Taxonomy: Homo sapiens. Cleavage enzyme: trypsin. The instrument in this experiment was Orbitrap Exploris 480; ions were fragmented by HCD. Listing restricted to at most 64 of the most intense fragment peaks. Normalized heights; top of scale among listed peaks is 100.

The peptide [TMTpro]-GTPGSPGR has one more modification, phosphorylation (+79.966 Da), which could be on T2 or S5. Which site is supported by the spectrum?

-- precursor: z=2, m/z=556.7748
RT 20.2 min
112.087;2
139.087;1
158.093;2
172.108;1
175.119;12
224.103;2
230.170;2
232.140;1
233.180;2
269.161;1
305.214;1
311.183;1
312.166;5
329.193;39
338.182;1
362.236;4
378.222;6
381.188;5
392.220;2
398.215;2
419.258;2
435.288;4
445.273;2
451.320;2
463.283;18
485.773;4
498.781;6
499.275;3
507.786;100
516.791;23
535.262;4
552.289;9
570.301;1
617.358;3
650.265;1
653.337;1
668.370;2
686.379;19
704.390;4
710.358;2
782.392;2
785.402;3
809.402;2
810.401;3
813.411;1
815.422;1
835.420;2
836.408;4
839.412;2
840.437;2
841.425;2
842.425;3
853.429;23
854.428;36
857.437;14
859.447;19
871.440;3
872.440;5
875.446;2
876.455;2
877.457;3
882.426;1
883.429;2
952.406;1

b2 at 463.283, b4 at 617.358 and y6 at 650.265: consistent with S5, not with T2. Localized to S5: [TMTpro]-GTPGS[Phospho]PGR.

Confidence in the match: 98%
Peak annotations:
ion	m/z
immonium R-NH3	112.087
y1-NH3	158.093
y1	175.119
y2	232.140
tag ion	305.214
y3-H2O	311.183
y3-NH3	312.166
y3	329.193
b1	362.236
y4-H3PO4	398.215
a2	435.288
b2-H2O	445.273
b2	463.283
parent-H3PO4++	507.786
y6-H3PO4	552.289
b4	617.358
y6	650.265
y7-H3PO4	653.337
b5-H3PO4	686.379